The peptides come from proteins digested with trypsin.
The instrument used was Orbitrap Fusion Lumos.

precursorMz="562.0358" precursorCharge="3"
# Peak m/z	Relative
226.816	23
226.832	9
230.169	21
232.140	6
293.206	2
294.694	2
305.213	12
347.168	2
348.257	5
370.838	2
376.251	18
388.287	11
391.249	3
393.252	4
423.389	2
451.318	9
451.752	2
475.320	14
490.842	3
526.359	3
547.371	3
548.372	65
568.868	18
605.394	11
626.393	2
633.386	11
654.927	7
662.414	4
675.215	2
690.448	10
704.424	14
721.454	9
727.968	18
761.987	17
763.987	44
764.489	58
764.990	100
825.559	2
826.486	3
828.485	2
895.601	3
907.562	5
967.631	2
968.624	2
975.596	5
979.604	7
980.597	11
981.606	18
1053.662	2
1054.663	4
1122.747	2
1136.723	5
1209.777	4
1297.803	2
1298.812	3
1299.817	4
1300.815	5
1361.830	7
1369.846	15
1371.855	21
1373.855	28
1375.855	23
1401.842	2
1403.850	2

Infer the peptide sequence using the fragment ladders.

From precursor m/z 562.0358 and charge 3+, the neutral mass comes to 1683.086 Da.

y ions in order from the C-terminus, measured from water plus a proton (19.018):
y1 451.318: +432.300 = K(+304.21)
y2 548.372: +97.054 = P
y? 1122.747: +574.375 = an unassigned stretch
y? 1209.777: +87.030 = S
From the last y ion to the intact peptide (MH+): 474.32 = possibly A + V, or G + L/I, after taking off the terminal +304.21 (order not shown)

b series, read from the N-terminus, starting from a proton (1.007):
b1 376.251: +375.244 = A with the terminal +304.21
b2 475.320: +99.069 = V
b4 633.386: +158.066 = possibly A + S, or G + T (order not shown)
b5 704.424: +71.038 = A
b6 1136.723: +432.299 = K(+304.21)
Between the last b ion and the whole peptide (MH+ - H2O): 529.36 = possibly K(+304.21) + P (order not shown)

From b 633.386, y 1122.747 and the neutral mass: 71.03 = A

Peptide: (+304.21)-AVSAAK(+304.21)PK(+304.21) | calculated mass: 1683.086 Da.

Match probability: 0.99
Annotated peaks:
- 451.318: y(1)
- 548.372: y(2)
- 490.842: y(3) 2+
- 526.359: y(4) 2+
- 1122.747: y(5)
- 1209.777: y(6)
- 605.394: y(6) 2+
- 654.927: y(7) 2+
- 376.251: b(1)
- 475.320: b(2)
- 633.386: b(4)
- 704.424: b(5)
- 1136.723: b(6)
- 568.868: b(6) 2+
- 348.257: a(1)
- 662.414: int(SAAK(+304.21))
- 305.213: tag ion